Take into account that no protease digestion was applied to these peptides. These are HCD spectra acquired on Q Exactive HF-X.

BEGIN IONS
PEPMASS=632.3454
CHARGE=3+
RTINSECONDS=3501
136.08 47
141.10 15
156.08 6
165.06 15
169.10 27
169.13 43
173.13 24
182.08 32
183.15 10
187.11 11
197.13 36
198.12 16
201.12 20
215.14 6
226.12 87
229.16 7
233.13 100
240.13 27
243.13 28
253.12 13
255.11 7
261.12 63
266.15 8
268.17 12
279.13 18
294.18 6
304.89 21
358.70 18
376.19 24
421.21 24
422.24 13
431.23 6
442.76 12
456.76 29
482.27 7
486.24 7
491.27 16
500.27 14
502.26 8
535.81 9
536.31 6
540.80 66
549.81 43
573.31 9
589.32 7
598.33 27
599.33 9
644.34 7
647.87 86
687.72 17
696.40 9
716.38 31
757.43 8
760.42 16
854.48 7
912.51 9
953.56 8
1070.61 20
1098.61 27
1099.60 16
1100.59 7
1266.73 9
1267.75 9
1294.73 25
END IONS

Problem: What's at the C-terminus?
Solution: P (proline).

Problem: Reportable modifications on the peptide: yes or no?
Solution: No modifications to list.

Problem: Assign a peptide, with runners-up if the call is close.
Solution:
1. DRPIPHPVSVPVPQPYP	99%

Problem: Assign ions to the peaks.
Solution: 233.13 b4-NH3 2+, 226.12 PQ internal, 647.87 b12 2+, 540.80 b10-H2O 2+, 261.12 y2-H2O, 136.08 Imm-Y, 169.13 PV-CO internal, 549.81 b10 2+, 197.13 PV internal, 716.38 b6, 456.76 b8 2+, 169.10 VS-H2O internal, 1098.61 b10, 598.33 b11 2+, 1294.73 b12, 376.19 y3, 1070.61 a10, 279.13 y2, 358.70 b6 2+, 760.42 b14 2+, 491.27 b9-H2O 2+, 198.12 PQ-CO internal, 500.27 b9 2+, 422.24 PVPQ internal, 187.11 VS internal, 696.40 b13 2+, 1266.73 a12, 912.51 b8, 255.11 b2-NH3, 486.24 y4-H2O, 482.27 b4, 294.18 PVP internal

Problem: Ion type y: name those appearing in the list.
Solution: y2 and y3.

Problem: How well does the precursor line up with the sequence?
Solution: With a calculated m/z of 632.3440, the error comes to +2.2 ppm.

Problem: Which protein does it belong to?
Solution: Uncharacterized protein (HERILL_LOCUS8684, A0A7R8URU7), residues 170 to 186.

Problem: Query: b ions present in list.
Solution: b4, b6, b8, b9, b10, b11, b12, b13 and b14.